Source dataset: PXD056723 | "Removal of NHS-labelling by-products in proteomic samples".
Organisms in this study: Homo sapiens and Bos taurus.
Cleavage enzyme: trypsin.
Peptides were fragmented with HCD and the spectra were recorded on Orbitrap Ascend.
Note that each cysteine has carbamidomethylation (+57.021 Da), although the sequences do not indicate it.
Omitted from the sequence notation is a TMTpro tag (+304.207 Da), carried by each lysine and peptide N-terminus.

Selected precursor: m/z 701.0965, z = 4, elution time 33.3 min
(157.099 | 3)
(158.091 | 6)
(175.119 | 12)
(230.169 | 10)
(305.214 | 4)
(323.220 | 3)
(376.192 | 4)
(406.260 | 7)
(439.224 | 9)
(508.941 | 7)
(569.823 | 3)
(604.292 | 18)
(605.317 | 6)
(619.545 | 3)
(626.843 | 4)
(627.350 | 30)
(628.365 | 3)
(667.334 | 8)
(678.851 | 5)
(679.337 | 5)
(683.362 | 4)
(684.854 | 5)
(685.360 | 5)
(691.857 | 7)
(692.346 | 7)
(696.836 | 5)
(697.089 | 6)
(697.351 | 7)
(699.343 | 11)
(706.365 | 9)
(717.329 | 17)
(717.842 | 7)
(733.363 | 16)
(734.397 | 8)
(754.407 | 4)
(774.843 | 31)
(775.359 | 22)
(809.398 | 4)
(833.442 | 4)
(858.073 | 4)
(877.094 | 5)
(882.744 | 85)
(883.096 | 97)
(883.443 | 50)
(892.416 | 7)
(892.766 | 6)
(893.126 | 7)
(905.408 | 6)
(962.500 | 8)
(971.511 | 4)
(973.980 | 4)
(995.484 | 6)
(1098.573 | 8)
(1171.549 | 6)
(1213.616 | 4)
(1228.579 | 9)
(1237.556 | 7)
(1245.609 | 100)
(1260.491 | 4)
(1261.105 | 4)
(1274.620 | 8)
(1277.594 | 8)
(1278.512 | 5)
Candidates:
- QASDKDDRPFQGEDVENSR, probability 90%
Modified residues: only the fixed ones
Formula: C104[13C]14H187N31[15N]4O43
Calculated monoisotopic mass: 2800.3873 Da
Precursor error: -10.8 ppm
Share of listed intensity explained: 27%
Bond coverage: 8 of 18
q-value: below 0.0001
Source protein: Afadin (AFDN, P55196)
Precursor neutral mass: 2800.357 Da
Residues whose order the peaks leave open: Q1-D4, K5-D6, P9-Q11, G12-D14, V15-E16, N17-S18
Fragment annotation: 175.12 y1; 376.19 y3; 604.29 y5; 905.41 y8; 1277.59 y11; 717.33 y12²⁺; 774.84 y13²⁺; 699.34 y15³⁺; 706.37 b4; 627.35 b6²⁺; 684.85 b7²⁺; 508.94 b8³⁺; 733.36 b14³⁺; 1213.62 b16²⁺; 809.40 b16³⁺; 158.09 y1-NH3; 754.41 b8-NH3²⁺; 696.84 p-NH3⁴⁺; 305.21 cleaved tag; 685.36 b7²⁺ M+1; 697.09 p-NH3⁴⁺ M+1